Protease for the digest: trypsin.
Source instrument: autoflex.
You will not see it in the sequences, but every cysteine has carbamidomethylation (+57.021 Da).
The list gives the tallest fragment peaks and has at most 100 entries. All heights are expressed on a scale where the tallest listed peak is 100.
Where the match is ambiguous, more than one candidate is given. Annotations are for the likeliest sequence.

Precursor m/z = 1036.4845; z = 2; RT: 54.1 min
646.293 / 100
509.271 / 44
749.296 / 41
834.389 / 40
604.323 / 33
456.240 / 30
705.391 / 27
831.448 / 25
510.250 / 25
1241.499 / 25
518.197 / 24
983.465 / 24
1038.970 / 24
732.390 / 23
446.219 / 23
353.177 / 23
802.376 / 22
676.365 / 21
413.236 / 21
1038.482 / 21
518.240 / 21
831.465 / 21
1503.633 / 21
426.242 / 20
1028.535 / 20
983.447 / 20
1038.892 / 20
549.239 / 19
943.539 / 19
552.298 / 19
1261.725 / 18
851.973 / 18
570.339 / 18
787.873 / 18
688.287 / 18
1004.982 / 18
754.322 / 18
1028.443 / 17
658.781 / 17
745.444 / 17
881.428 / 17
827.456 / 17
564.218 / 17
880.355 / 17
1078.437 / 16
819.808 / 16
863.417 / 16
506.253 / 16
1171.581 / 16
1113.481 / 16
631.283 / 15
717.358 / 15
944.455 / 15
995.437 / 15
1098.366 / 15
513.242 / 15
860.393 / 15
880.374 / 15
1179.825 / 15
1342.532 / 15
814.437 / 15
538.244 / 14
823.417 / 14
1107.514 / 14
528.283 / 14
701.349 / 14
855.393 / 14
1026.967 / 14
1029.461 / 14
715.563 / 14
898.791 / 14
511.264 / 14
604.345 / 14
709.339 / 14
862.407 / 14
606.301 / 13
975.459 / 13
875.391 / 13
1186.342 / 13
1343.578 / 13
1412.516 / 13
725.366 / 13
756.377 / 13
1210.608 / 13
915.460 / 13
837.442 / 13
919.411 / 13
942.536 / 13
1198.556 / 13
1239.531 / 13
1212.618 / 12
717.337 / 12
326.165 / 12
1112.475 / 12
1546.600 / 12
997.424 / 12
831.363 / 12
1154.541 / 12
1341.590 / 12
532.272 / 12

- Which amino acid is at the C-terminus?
  Lysine, K.

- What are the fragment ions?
  549.239 y5
646.293 y6
717.337 y7
831.363 y8
1078.437 y10
1241.499 y11
1503.633 y13
456.240 b4
732.390 b6
831.465 b7
1154.541 b9
552.298 b5-17
814.437 b7-17

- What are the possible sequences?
  EVLNLYVYCSNAPGCNAK (confident, 98%)

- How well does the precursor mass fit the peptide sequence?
  theoretical_mz=1036.4824; error=+2.0 ppm.

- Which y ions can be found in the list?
  y5, y6, y7, y8, y10, y11 and y13.

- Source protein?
  TNF receptor-associated factor 5 (TRAF5, O00463), residues 102 to 119.